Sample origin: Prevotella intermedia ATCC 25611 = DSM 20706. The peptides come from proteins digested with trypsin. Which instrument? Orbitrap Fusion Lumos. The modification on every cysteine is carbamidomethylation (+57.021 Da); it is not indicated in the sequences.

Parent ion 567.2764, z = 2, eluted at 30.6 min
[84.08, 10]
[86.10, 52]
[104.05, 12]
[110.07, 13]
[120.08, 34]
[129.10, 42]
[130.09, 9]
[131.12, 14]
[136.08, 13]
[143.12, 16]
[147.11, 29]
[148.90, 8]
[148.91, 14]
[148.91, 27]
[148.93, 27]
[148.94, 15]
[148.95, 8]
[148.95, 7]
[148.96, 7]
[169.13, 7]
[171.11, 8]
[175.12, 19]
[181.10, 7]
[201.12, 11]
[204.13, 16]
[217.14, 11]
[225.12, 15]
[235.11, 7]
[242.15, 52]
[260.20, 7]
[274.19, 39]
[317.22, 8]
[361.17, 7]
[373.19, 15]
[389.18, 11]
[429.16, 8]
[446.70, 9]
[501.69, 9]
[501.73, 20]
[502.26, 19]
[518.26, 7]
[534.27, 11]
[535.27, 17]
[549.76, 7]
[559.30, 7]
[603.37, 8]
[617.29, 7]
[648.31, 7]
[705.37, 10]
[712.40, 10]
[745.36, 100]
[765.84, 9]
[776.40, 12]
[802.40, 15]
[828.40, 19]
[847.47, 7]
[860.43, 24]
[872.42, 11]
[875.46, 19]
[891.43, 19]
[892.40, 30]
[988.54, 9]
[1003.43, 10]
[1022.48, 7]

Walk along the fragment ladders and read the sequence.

Since the precursor at m/z 567.2764 has charge 2+, its neutral mass is 1132.538 Da.

Reading the y ions from the C-terminus, with water plus a proton (19.018) as the start:
y1 147.11: +128.09 = K
y2 204.13: +57.02 = G
y3 317.22: +113.09 = L/I
y5 534.27: +217.05 = a gap, perhaps C(+57.02) + G
y6 648.31: +114.04 = N
y7 745.36: +97.05 = P
y8 892.40: +147.04 = M(+15.99)
The whole peptide (MH+) lies 241.15 above the last y ion, matching a gap, perhaps L/I + Q

The b series goes from the N-terminus, and its starting value is a proton (1.007):
b2 242.15: +241.14 = a gap, perhaps L/I + Q
b3 389.18: +147.03 = M(+15.99)

Sequence with mass gaps: [241.14 Da]M(ox)PN[217.05 Da]LGK. L stands for leucine or isoleucine, which have the same mass.

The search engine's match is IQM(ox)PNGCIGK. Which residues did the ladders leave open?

241.14 = IQ (calculated 241.143)
217.05 = GC(cam) (calculated 217.052)
Total: 1132.537 Da calculated, 1132.538 Da from the precursor.

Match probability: 0.99
Ion assignments: [(84.08, "immonium K-NH3"), (86.10, "immonium L/I"), (104.05, "immonium M"), (129.10, "y1-H2O"), (130.09, "y1-NH3"), (147.11, "y1"), (204.13, "y2"), (225.12, "b2-NH3"), (242.15, "b2"), (317.22, "y3"), (373.19, "y7 2+"), (389.18, "b3"), (429.16, "internal PNGC"), (446.70, "y8 2+"), (534.27, "y5"), (535.27, "precursor-CH4SO 2+"), (648.31, "y6"), (745.36, "y7"), (828.40, "y8-CH4SO"), (892.40, "y8"), (1003.43, "y9-NH3")]